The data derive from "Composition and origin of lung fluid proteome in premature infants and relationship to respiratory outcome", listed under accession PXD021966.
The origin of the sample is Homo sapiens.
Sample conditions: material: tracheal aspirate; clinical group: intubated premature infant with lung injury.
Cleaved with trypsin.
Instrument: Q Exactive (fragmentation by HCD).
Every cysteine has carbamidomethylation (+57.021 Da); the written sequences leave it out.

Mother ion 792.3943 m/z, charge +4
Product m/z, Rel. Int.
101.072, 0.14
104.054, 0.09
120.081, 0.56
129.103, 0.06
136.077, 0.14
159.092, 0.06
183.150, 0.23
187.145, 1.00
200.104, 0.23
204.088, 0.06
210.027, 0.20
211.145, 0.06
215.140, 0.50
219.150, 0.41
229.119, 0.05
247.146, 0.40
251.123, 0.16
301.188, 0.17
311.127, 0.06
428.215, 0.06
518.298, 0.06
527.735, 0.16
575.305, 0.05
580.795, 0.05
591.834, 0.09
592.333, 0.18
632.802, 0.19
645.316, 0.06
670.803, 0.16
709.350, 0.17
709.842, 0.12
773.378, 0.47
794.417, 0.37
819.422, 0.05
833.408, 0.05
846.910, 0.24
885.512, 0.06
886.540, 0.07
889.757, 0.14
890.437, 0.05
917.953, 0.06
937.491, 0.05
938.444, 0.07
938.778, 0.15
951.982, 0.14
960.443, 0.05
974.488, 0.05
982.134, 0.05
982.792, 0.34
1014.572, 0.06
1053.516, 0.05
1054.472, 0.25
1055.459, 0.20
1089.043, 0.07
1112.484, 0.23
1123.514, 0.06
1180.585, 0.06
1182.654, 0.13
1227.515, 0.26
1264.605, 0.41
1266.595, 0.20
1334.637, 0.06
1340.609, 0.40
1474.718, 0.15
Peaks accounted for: {"immonium F": 120.081, "b14++": 773.378, "y9": 1264.605, "y7": 1054.472, "b15++": 846.910, "y9++": 632.802, "b13++": 709.350, "y7++": 527.735, "immonium Y": 136.077, "immonium Q": 101.072, "b17++": 951.982, "b12++": 645.316, "immonium W": 159.092, "b11++": 580.795}
Shortlist:
1. ARPGPHTQDLSEQQFPIPLPYCWLCR (0.90)
Modifications: only the fixed ones; Formula: C142H212N40O39S2; Calculated monoisotopic mass: 3165.5277 Da; Mass error: +6.4 ppm; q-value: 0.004; Organism: Homo sapiens; Termini: one end was not made by the enzyme; Stretches of unproven order: A1-S11, P16-I17, P18-L19, P20-R26